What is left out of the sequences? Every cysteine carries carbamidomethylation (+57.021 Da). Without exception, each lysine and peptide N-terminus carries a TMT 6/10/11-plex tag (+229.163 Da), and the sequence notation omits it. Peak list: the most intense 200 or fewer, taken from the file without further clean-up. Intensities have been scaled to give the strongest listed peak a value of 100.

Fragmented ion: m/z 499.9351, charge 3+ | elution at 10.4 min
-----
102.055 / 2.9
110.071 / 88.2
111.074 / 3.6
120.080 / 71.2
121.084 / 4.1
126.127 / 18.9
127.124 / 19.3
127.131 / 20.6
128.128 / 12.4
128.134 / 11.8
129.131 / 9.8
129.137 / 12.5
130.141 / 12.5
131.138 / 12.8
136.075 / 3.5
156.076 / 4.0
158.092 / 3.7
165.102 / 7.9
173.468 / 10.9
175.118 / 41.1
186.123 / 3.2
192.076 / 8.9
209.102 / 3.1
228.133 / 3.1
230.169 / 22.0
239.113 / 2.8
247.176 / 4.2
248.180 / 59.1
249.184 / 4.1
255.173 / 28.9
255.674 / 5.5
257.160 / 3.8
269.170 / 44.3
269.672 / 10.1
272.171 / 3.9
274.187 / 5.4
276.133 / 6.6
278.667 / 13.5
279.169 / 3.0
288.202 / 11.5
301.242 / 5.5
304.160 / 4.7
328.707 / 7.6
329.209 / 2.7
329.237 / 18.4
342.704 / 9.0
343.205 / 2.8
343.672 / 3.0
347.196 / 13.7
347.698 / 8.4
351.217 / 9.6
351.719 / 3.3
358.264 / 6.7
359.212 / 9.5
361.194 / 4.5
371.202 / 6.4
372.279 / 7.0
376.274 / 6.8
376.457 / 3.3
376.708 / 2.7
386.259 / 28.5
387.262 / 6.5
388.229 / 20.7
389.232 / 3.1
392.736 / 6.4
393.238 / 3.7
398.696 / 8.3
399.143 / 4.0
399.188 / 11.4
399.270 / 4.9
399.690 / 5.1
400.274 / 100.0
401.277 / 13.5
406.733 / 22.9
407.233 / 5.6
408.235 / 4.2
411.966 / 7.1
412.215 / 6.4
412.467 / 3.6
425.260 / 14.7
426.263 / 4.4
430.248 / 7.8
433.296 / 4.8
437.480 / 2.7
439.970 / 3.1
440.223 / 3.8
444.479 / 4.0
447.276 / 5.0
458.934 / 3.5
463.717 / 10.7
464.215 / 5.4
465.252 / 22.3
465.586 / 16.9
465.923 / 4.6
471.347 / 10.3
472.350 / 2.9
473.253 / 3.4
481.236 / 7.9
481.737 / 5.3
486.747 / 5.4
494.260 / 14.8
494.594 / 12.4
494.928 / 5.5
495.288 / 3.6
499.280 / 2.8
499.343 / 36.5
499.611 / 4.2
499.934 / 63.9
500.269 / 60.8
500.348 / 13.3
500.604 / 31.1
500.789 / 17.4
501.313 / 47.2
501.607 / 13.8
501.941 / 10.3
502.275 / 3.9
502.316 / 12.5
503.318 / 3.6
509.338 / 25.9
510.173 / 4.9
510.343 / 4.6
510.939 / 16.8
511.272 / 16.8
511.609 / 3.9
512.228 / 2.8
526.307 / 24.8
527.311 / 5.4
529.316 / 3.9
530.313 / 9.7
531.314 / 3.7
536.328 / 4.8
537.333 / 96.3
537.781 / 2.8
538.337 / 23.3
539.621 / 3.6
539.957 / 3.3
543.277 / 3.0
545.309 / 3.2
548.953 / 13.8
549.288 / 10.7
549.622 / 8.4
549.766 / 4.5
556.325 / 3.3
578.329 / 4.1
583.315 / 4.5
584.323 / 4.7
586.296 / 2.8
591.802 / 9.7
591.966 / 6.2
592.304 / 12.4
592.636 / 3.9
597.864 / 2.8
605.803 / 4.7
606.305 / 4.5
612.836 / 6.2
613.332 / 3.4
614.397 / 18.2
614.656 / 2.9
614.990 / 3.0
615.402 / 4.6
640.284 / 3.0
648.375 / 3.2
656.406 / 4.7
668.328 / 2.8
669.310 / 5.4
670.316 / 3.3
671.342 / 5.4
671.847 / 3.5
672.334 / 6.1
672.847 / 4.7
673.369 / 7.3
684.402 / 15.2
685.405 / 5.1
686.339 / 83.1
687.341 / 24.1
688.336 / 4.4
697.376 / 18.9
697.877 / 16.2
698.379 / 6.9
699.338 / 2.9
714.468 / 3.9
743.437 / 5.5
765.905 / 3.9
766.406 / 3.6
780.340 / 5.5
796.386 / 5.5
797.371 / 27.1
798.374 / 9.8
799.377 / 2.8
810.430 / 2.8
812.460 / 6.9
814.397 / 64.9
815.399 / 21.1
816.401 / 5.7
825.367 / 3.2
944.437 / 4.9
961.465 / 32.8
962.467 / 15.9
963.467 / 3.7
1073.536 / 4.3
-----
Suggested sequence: VAHFQCTHIR - 0.99
Chemical formula: C63[13C]4H105N20[15N]O16S
Calculated monoisotopic mass: 1496.7873 Da
Explained intensity: 60%
Measured neutral mass: 1496.783 Da
Labelled peaks: y1 (175.118), y2 (288.202), y3 (425.260), y4 (526.307), y5 (686.339), y5++ (343.672), y6 (814.397), y7 (961.465), y7++ (481.236), y8++ (549.766), b1 (329.237), b2 (400.274), b3 (537.333), b3++ (269.170), b4 (684.402), b4++ (342.704), b5 (812.460), b5++ (406.733), b6++ (486.747), b7 (1073.536), b8++ (605.803), y1-NH3 (158.092), y5-H2O (668.328), y5-NH3 (669.310), y6-H2O (796.386), y6-NH3 (797.371), y6-H2O++ (398.696), y6-NH3++ (399.188), y7-NH3 (944.437), a1 (301.242), a2 (372.279), a3 (509.338), a4 (656.406), precursor-NH3+++ (494.260), precursor+++ (499.934), internal-AH (209.102), internal-TH (239.113), internal-FQ (276.133), internal-CTH (399.143), internal-CTHI (512.228), immonium H (110.071), immonium F (120.080), intact tag (230.169), reporter (126.127), reporter (127.124), reporter (127.131), reporter (128.128), reporter (128.134), reporter (129.131), reporter (129.137), reporter (130.141), reporter (131.138), immonium H iso1 (111.074), immonium F iso1 (121.084), b3++ iso1 (269.672), b4++ iso1 (343.205), y6-NH3++ iso1 (399.690), b2 iso1 (401.277), b5++ iso1 (407.233), y3 iso1 (426.263), y7++ iso1 (481.737), precursor-NH3+++ iso1 (494.594), precursor-NH3+++ iso2 (494.928), precursor+++ iso1 (500.269), precursor+++ iso2 (500.604), a3 iso1 (510.343), y4 iso1 (527.311), b3 iso1 (538.337), b8++ iso1 (606.305), y5-NH3 iso1 (670.316), b4 iso1 (685.405), y5 iso1 (687.341), y6-NH3 iso1 (798.374), y6-NH3 iso2 (799.377), y6 iso1 (815.399), y6 iso2 (816.401), y7 iso1 (962.467), y7 iso2 (963.467)

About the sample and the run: Sample: Thermochaetoides thermophila. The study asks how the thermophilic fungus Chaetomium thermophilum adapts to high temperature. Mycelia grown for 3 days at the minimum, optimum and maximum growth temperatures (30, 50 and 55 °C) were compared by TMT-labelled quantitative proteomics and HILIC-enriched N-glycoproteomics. The digestion used trypsin. Fragment spectra were generated by HCD and measured on Q Exactive Plus.